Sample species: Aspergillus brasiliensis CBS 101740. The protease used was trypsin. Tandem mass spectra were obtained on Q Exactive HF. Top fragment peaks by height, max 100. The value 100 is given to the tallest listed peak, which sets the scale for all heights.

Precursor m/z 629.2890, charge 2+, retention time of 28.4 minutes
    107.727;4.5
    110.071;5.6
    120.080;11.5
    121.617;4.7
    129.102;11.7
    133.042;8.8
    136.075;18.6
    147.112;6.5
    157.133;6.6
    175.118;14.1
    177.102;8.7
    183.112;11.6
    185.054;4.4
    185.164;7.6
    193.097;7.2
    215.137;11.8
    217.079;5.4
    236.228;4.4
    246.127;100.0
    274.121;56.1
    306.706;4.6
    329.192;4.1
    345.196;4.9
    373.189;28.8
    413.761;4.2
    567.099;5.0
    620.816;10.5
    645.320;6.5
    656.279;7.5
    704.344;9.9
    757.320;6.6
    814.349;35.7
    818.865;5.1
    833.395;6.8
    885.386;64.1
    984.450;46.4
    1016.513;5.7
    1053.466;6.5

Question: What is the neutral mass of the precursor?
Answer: Using (m/z − 1.00728) × 2, the mass is 1256.563 Da.

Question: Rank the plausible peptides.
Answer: C[Carbamidomethyl]LVAGTSAYC[Carbamidomethyl]R, probability 0.99

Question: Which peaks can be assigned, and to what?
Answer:
y1+: 175.118
y5+: 656.279
y6+: 757.320
y7+: 814.349
y8+: 885.386
y9+: 984.450
b2+: 274.121
b3+: 373.189
a1+: 133.042
a2+: 246.127
a3+: 345.196
imm Y: 136.075

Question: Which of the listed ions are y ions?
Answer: y1, y5, y6, y7, y8 and y9.

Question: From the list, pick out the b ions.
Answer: b2 and b3.